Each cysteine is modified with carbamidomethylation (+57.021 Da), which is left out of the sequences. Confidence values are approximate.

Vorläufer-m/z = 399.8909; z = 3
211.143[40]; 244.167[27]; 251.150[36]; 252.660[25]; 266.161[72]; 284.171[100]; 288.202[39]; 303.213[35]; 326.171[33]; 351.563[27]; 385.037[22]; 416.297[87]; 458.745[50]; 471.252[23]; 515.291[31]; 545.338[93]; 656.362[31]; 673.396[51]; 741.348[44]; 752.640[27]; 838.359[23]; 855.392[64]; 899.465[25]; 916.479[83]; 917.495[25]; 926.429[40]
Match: APLDQQEIRK (0.99)
Mods: none
Cleavages seen: 6 of 9
Observed mass: 1196.651 Da
Assignments: 303.213 (y2), 416.297 (y3), 545.338 (y4), 673.396 (y5), 916.479 (y7), 458.745 (y7²⁺), 515.291 (y8²⁺), 211.143 (internal PL), 326.171 (internal PLD)

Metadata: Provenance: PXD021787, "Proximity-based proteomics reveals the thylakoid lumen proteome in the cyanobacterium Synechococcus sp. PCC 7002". The study's record names Synechococcus sp. and Picosynechococcus sp. PCC 7002. Sample conditions: strain: PCC 7002; material: cells; medium: A+ medium, 37 °C, continuous light; treatment: biotin-phenol 2.5 mM 30 min then H2O2 10 mM 1 min (APEX2 labelling); extract: streptavidin enrichment of biotinylated proteins, on-bead trypsin digest. Cleaved with trypsin. Instrument | Q Exactive HF-X. The peak lists were processed by MaxQuant, which moves fragments of known charge to their 1+ m/z.